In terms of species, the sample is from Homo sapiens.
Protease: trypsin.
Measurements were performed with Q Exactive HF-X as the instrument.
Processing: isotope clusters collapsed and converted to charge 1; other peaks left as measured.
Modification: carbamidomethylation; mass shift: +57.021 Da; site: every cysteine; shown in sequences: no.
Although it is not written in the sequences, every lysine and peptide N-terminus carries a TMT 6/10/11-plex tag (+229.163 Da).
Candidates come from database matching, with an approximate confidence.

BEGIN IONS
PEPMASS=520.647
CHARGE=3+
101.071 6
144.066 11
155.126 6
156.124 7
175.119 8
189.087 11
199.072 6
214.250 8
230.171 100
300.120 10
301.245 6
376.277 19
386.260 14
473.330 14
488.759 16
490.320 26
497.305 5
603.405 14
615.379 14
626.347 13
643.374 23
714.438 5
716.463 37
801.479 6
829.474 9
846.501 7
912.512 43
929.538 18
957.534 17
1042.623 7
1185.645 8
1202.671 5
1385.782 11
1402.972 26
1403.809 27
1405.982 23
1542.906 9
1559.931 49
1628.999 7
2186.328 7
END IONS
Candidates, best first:
1. RQEVSQLNK | 0.99
Chemical formula: C61[13C]8H120N18[15N]2O20
Monoisotopic mass: 1558.9197 Da
Bonds covered: 5 of 8
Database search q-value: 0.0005
Protein match: Kinesin-like protein KIF15 (KIF15, Q9NS87)
Position in protein: 642-650
Stretches of unproven order: R1-E3, V4-S5
Matched peaks: 376.277: y1; 490.320: y2; 603.405: y3; 643.374: b3; 829.474: b5; 957.534: b6; 714.438: y4-NH3; 497.305: b2-NH3; 626.347: b3-NH3; 615.379: a3; 801.479: a5; 929.538: a6; 1559.931: precursor; 101.071: Imm-Q; 230.171: intact tag